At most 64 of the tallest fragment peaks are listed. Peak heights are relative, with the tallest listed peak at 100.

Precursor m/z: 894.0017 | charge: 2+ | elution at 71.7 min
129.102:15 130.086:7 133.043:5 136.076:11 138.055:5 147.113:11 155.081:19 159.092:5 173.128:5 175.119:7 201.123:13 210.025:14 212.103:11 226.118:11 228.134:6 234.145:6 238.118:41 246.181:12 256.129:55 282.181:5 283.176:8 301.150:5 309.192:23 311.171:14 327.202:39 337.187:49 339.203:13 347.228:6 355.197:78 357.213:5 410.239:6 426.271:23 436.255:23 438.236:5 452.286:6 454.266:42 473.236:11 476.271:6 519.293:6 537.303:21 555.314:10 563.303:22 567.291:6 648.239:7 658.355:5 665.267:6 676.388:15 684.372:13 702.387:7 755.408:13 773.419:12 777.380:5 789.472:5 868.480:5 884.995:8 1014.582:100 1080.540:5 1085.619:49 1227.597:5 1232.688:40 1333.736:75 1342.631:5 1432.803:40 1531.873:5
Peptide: PGTVVTFAPQILSTEVK (very high)
Mods: none
Molecular formula: C82H135N19O25
Error: +0.7 ppm
Bond coverage: 13 of 16
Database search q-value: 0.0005
Protein match: Elongation factor 1-alpha (PLOB_00001276, A0ABN8Q5G7)
Protein positions: 274-290
Organism: Porites lobata
Ion assignments: 129.102 (y1-H2O), 130.086 (y1-NH3), 147.113 (y1), 155.081 (b2), 173.128 (int. TV-CO), 201.123 (int. TV), 226.118 (int. PQ), 228.134 (a3), 238.118 (b3-H2O), 246.181 (y2), 256.129 (b3), 327.202 (a4), 337.187 (b4-H2O), 339.203 (int. PQI), 355.197 (b4), 357.213 (y3-H2O), 410.239 (int. APQI), 426.271 (a5), 436.255 (b5-H2O), 452.286 (int. PQIL), 454.266 (b5), 476.271 (y4), 537.303 (b6-H2O), 555.314 (b6), 563.303 (y5), 676.388 (y6), 684.372 (b7-H2O), 702.387 (b7), 755.408 (b8-H2O), 773.419 (b8), 789.472 (y7), 884.995 (precursor-H2O++), 1014.582 (y9), 1085.619 (y10), 1232.688 (y11), 1333.736 (y12), 1432.803 (y13), 1531.873 (y14)

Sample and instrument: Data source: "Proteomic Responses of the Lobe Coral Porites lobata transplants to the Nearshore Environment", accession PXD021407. Organism: Porites lobata. Recorded for this sample: material: coral fragment; extract: host S9 post-mitochondrial protein fraction, tryptic digest. Cleaved with trypsin. Instrument = Q Exactive; fragmentation = HCD.